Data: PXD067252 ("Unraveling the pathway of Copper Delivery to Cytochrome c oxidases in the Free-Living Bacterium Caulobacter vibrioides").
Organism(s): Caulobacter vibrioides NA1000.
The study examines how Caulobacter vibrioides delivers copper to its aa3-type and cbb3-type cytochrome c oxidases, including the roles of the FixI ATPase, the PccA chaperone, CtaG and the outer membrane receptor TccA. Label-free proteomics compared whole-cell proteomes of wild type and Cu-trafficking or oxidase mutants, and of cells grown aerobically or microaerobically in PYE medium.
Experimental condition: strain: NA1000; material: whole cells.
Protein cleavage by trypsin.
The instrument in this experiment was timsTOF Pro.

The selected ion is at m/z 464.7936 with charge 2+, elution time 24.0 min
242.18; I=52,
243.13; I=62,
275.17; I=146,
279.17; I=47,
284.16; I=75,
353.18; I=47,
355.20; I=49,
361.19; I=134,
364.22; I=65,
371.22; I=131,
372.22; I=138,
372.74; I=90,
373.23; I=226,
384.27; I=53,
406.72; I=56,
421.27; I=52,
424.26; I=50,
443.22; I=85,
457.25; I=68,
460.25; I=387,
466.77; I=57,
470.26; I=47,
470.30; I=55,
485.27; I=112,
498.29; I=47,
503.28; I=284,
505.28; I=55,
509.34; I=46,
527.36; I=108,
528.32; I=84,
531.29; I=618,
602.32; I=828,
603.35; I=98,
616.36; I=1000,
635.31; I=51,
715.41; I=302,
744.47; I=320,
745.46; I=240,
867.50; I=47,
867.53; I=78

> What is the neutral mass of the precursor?
927.573 Da; that is (m/z − 1.00728) times 2.

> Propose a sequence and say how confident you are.
ALKLEVGAK
Certainty: 98%

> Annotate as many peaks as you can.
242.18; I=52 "n/a",
243.13; I=62 "n/a",
275.17; I=146 "y3",
279.17; I=47 "n/a",
284.16; I=75 "n/a",
353.18; I=47 "n/a",
355.20; I=49 "n/a",
361.19; I=134 "n/a",
364.22; I=65 "y7-NH3(2+)",
371.22; I=131 "n/a",
372.22; I=138 "n/a",
372.74; I=90 "y7(2+)",
373.23; I=226 "n/a",
384.27; I=53 "n/a",
406.72; I=56 "n/a",
421.27; I=52 "n/a",
424.26; I=50 "n/a",
443.22; I=85 "n/a",
457.25; I=68 "n/a",
460.25; I=387 "n/a",
466.77; I=57 "n/a",
470.26; I=47 "n/a",
470.30; I=55 "int(KLEV)",
485.27; I=112 "y5-H2O",
498.29; I=47 "n/a",
503.28; I=284 "y5",
505.28; I=55 "n/a",
509.34; I=46 "n/a",
527.36; I=108 "n/a",
528.32; I=84 "n/a",
531.29; I=618 "n/a",
602.32; I=828 "n/a",
603.35; I=98 "n/a",
616.36; I=1000 "y6",
635.31; I=51 "n/a",
715.41; I=302 "n/a",
744.47; I=320 "y7",
745.46; I=240 "n/a",
867.50; I=47 "n/a",
867.53; I=78 "n/a"
Probably co-isolated: GSALAAVEGR, charge 2, m/z 465.75; its peaks: y4 at 460.25, y5 at 531.29, y6 at 602.32, y7 at 715.41